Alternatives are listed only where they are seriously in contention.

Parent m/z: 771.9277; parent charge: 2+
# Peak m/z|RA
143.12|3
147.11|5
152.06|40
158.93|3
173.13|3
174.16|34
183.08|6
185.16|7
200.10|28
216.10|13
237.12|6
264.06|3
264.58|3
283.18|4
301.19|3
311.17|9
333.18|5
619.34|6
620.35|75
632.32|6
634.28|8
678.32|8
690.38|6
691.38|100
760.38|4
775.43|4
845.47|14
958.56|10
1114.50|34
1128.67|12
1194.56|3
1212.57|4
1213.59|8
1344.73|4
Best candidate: AQNTGLLAIQSIADK
Match confidence: fairly confident, 90%
Runners-up: none in contention
Mods: none
Chemical formula: C66H115N19O23
Theoretical neutral mass: 1541.8413 Da
Intensity explained: 16%
Backbone bonds with an ion: 6 of 14
Protein match: Bms1-type G domain-containing protein (CELE_Y61A9LA.10, Q9N306)
Termini: one end was not made by the enzyme
Identified fragments:
147.11  y1
183.08  b2-NH3
200.10  b2
333.18  y3
845.47  y8
958.56  y9
1128.67  y11

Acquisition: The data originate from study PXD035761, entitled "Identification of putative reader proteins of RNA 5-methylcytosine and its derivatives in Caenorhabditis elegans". Sample origin: Caenorhabditis elegans. Recorded for this sample: material: whole worm lysate, RNA bait pulldown; time: gravid adult; medium: NGM plates with E. coli HB101. Peptides were produced with trypsin as the protease. Data acquired on Q Exactive. Note that fragments of known charge are reported as if singly charged.